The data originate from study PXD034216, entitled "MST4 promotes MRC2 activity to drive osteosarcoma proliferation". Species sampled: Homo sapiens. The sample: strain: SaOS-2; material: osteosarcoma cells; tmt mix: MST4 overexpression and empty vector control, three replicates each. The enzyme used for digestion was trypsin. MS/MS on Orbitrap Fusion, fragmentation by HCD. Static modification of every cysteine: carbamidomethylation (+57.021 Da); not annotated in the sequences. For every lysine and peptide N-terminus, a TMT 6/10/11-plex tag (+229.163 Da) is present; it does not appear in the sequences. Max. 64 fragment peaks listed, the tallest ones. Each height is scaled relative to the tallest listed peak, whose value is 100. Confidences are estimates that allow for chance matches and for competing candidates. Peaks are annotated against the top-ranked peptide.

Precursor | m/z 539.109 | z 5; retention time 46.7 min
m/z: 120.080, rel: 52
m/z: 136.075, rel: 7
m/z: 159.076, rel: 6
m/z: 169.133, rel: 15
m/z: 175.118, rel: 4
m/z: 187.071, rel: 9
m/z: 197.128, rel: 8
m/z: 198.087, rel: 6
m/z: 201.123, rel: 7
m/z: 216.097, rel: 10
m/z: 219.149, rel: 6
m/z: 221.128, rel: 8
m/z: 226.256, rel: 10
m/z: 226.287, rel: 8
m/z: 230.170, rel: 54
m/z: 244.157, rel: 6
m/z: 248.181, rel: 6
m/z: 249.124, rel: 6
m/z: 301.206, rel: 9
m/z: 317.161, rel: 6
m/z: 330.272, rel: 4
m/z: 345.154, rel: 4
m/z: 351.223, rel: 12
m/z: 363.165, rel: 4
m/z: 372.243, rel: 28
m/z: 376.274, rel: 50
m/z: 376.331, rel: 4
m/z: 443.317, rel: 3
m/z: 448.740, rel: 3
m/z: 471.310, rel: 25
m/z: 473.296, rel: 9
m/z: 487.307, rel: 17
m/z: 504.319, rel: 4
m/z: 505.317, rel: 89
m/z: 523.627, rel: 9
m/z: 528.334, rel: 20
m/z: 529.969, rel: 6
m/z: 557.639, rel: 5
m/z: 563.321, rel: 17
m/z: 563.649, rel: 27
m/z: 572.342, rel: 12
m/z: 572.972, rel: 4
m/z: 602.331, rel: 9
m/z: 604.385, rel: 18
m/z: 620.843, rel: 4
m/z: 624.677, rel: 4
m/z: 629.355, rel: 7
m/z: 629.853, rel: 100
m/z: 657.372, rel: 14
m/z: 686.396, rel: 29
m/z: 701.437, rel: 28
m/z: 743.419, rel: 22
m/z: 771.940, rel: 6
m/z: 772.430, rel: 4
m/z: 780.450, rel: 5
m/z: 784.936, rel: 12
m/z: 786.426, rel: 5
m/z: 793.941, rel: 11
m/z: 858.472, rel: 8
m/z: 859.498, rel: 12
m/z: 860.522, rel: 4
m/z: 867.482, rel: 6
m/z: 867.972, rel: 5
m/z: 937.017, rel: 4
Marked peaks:
376.27,y1 +K
505.32,y2 +E
604.39,y3 +V
701.44,y4 +P
351.22,y4++
859.50,y6 +GT
301.21,b1 +A
372.24,b2 +A
471.31,b3 +V
528.33,b4 +G
657.37,b5 +E
786.43,b6 +E
572.34,b7++ +K
629.85,b8++ +D
686.40,b9++ +I
743.42,b10++ +N
793.94,b11++ +T
867.48,b12++ +F
487.31,y2-H2O
244.16,y2-H2O++
620.84,b8-H2O++
784.94,b11-H2O++
858.47,b12-H2O++
443.32,a3
159.08,int. GT
169.13,int. PV-CO
187.07,int. GE
197.13,int. PV
198.09,int. NT-H2O
216.10,int. NT
221.13,int. TF-CO
249.12,int. TF
345.15,int. NTF-H2O
363.17,int. NTF
602.33,int. EKD
120.08,immonium F
230.17,tag ion
Best match: AAVGEEKDINTFVGTPVEK (firm, 99%)
PTMs: only the fixed ones
Formula: C112[13C]12H202N25[15N]3O37
Theoretical neutral mass: 2690.5099 Da
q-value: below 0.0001
Protein match: Proliferation marker protein Ki-67 (MKI67, P46013)
Observed mass: 2690.509 Da
Order taken from the database: G14-T15